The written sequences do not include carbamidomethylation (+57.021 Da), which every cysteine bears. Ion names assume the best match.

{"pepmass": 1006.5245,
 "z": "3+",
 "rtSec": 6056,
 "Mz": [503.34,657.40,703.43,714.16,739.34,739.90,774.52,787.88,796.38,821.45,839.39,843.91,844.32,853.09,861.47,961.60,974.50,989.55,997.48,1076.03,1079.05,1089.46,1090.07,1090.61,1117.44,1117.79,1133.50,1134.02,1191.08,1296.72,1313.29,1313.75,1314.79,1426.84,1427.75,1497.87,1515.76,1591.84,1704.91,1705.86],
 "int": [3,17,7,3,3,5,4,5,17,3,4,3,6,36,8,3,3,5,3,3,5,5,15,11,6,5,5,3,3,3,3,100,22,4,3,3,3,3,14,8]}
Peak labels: 503.34 -> y5, 703.43 -> y7 +SL, 774.52 -> y8 +A, 861.47 -> y9 +S, 989.55 -> y10 +Q, 1313.75 -> y13 +PVQ, 657.40 -> y13(2+), 1426.84 -> y14 +L, 714.16 -> y14(2+), 1497.87 -> y15 +A, 1591.84 -> b15, 796.38 -> b15(2+), 1704.91 -> b16 +L, 853.09 -> b16(2+), 1079.05 -> b20(2+), 1296.72 -> y13-NH3, 1427.75 -> y14 iso1, 1705.86 -> b16 iso1
Candidates:
* ILNPHLLASASENCALPVQQSASLLDGAK: 0.90
Elemental formula: C130H217N37O43S
Calculated mass: 3016.5652 Da
Precursor mass error: -4.5 ppm
Bond coverage: 8 of 28
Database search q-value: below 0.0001
Source protein: Uncharacterized protein (AB1Y20_013583, A0AB34IFI7)
Position in protein: 1729-1757
Protein's organism: Prymnesium parvum
Observed mass: 3016.552 Da
Residues whose order the peaks leave open: I1-C14, P17-Q19, S23-L24, L25-K29

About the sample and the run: Sample organism: Prymnesium parvum. Recorded for this sample: strain: 12B1; material: lyophilized cell pellet; extract: tryptic peptides (urea/SDS lysate). The peptides result from digestion with trypsin. How were the spectra acquired? On Orbitrap Fusion, using CID. Fragment m/z values are accurate only to about 0.5.